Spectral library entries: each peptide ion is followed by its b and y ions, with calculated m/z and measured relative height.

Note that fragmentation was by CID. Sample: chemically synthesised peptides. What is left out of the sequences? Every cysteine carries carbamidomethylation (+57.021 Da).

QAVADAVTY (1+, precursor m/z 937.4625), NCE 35
[283.129, 11][y2] [299.171, 43][b3] [370.208, 86][b4] [382.197, 10][y3] [453.234, 24][y4] [485.235, 138][b5] [556.273, 302][b6] [568.261, 31][y5]
[639.298, 173][y6] [655.341, 1000][b7] [738.367, 363][y7] [756.389, 613][b8] [809.404, 4][y8]

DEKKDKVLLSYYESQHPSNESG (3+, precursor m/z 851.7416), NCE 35
[245.077, 3][b2] [251.137, 4][b4²⁺] [292.114, 8][y3] [364.154, 7][y7²⁺] [373.172, 20][b3] [406.157, 15][y4] [422.232, 19][b7²⁺] [428.183, 60][y8²⁺]
[478.774, 74][b8²⁺] [493.189, 21][y5] [501.267, 29][b4] [535.316, 284][b9²⁺] [536.221, 49][y10²⁺] [578.832, 107][b10²⁺] [590.242, 342][y6] [616.294, 84][b5]
[617.752, 62][y11²⁺] [660.364, 492][b11²⁺] [699.284, 46][y12²⁺] [727.301, 198][y7] [741.896, 564][b12²⁺] [742.800, 141][y13²⁺] [744.389, 71][b6] [806.417, 703][b13²⁺]
[843.457, 119][b7] [855.359, 6][y8] [905.418, 80][y16²⁺] [913.962, 379][b15²⁺] [942.391, 401][y9] [956.541, 72][b8] [969.466, 106][y17²⁺] [982.492, 1000][b16²⁺]
[1026.979, 44][y18²⁺] [1031.018, 40][b17²⁺] [1069.625, 110][b9] [1071.434, 286][y10] [1074.534, 110][b18²⁺] [1091.027, 147][y19²⁺] [1131.556, 200][b19²⁺] [1155.074, 17][y20²⁺]
[1156.657, 58][b10] [1196.077, 284][b20²⁺] [1219.595, 23][y21²⁺] [1234.497, 251][y11] [1239.593, 24][b21²⁺] [1319.721, 29][b11] [1397.560, 80][y12] [1482.784, 9][b12]
[1484.592, 103][y13] [1597.677, 13][y14] [1611.826, 5][b13] [1710.761, 2][y15] [1809.829, 1][y16] [1826.917, 1][b15]

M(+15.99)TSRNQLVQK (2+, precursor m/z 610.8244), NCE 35
[249.090, 18][b2] [275.171, 98][y2] [303.637, 4][b5²⁺] [336.122, 15][b3] [367.666, 76][b6²⁺] [374.240, 174][y3] [424.208, 227][b7²⁺] [443.267, 5][y7²⁺]
[473.742, 79][b8²⁺] [487.324, 109][y4] [492.223, 44][b4] [537.772, 72][b9²⁺] [615.382, 6][y5] [729.425, 15][y6] [734.325, 203][b6] [847.409, 363][b7]
[946.477, 1000][b8] [972.559, 21][y8] [1073.606, 81][y9] [1074.536, 431][b9]